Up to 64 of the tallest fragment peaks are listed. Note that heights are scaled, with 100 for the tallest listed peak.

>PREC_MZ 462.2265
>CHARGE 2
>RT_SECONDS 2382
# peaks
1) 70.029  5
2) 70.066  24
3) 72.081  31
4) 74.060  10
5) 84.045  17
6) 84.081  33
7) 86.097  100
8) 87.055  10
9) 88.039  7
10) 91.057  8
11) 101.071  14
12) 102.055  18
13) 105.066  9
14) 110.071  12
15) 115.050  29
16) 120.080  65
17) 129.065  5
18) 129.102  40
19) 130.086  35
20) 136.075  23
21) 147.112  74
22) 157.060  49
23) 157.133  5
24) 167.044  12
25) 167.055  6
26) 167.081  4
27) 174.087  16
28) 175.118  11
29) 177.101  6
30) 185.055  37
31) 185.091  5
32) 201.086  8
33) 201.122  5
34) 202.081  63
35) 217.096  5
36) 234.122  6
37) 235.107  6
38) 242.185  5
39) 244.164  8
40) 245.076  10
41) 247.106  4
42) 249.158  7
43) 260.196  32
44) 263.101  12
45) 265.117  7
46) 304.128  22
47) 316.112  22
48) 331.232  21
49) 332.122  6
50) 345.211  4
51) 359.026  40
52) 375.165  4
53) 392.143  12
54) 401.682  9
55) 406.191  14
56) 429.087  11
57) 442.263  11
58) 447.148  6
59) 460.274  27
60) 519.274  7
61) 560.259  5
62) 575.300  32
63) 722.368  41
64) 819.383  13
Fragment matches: immonium L/I = 86.097, y1 = 147.112, immonium F = 120.080, b2 = 202.081, y6 = 722.368, y1-18 = 129.102, b2-17 = 185.055, y1-17 = 130.086, immonium K-17 = 84.081, y5 = 575.300, y2 = 260.196, y4 = 460.274, internal DEA = 316.112, y3 = 331.232, immonium E = 102.055, immonium E-18 = 84.045, a2 = 174.087, y7-17 = 819.383, internal FD = 263.101, internal FDE = 392.143, y4-18 = 442.263, immonium N = 87.055, internal DE = 245.076, internal EA = 201.086, immonium D = 88.039, internal FD-28 = 235.107, b3-17 = 332.122, b4-17 = 447.148, y2-18 = 242.185
Likeliest peptide: SNFDEALK 99%
Elemental formula: C40H62N10O15 | Monoisotopic mass: 922.4396 Da | Taxon: Sparus aurata | Observed mass: 922.438 Da

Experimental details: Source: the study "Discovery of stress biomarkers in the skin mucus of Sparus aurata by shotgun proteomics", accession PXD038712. Biological source: Sparus aurata. Recorded for this sample: material: skin mucus; treatment: hypoxia. The peptides come from proteins digested with trypsin. Measurements were performed with Q Exactive as the instrument.